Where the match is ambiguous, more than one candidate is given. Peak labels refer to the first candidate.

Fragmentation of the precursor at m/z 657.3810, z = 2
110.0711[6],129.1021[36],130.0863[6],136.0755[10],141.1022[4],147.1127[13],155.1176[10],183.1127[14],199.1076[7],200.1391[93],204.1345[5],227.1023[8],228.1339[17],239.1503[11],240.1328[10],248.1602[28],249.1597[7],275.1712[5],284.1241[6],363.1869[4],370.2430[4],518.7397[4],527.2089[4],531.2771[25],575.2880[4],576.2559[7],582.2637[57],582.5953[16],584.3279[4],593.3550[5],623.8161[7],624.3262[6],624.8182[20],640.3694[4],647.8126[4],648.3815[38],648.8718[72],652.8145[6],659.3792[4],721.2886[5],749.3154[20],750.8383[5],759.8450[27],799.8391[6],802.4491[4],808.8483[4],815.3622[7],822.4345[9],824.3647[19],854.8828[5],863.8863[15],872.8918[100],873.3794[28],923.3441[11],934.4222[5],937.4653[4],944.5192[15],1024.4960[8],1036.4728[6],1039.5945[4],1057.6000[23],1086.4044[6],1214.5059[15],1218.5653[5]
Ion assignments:
147.11,y(1)
204.13,y(2)
275.17,y(3)
802.45,y(7)
944.52,y(9)
1057.60,y(10)
593.36,y(11)^2
370.24,b(3)
1039.59,b(9)
584.33,b(11)^2
129.10,y(1)-H2O
130.09,y(1)-NH3
239.15,b(2)-H2O
240.13,b(2)-NH3
624.33,b(6)-NH3
648.38,precursor-H2O^2
648.87,precursor-NH3^2
Assignment: QKLAAERIEAGK
Reliability: confident
Runners-up: none close
Modifications: none
Elemental formula: C56H100N18O18
Bond coverage: 7 of 11
Measured neutral mass: 1312.747 Da
Order taken from the database: E6-E9

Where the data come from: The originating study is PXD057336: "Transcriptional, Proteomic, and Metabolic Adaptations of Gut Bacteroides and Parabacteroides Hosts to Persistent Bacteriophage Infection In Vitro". Proteins were digested with trypsin. Acquisition details: instrument Orbitrap Exploris 480, fragmentation HCD.